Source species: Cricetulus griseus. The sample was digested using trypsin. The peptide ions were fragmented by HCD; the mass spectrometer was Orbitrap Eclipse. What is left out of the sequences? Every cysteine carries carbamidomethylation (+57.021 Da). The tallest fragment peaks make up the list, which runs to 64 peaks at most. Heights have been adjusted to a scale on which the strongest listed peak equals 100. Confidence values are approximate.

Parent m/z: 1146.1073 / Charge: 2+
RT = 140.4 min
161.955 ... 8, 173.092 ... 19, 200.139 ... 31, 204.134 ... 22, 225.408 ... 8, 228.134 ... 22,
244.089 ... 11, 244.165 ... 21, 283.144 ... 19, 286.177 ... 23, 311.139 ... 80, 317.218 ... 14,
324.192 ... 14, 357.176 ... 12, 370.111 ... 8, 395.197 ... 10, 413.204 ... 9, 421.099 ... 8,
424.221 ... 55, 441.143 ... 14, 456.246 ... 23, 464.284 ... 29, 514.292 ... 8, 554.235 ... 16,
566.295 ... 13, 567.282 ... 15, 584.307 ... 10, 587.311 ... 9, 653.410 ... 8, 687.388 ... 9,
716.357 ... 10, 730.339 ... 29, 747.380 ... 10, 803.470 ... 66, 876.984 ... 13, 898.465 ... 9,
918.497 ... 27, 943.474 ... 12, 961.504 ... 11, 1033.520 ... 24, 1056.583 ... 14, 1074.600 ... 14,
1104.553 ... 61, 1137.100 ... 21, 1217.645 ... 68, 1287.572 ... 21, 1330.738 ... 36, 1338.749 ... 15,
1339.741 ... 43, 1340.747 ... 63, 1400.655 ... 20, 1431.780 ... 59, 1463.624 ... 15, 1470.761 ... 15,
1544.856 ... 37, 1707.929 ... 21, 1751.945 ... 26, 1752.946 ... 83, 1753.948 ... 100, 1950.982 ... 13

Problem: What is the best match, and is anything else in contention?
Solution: QVLDQYLTLLADDPLEFIGK
ID confidence: 99%

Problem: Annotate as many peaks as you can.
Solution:
mz,ion
204.134,y2
317.218,y3
464.284,y4
803.470,y7
918.497,y8
1033.520,y9
1104.553,y10
1217.645,y11
1330.738,y12
1431.780,y13
1544.856,y14
1707.929,y15
1950.982,y17
228.134,b2
456.246,b4
584.307,b5
747.380,b6
961.504,b8
1074.600,b9
324.192,b3-NH3
566.295,b5-H2O
567.282,b5-NH3
730.339,b6-NH3
943.474,b8-H2O
1056.583,b9-H2O
1470.761,b13-H2O
200.139,a2
1137.100,parent-H2O^2
357.176,internal LDQ

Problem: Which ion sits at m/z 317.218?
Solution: Ion: y3. m/z: 317.218. Corresponds to the last 3 residues (IGK), charge 1+.

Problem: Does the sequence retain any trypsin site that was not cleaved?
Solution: No missed cleavages.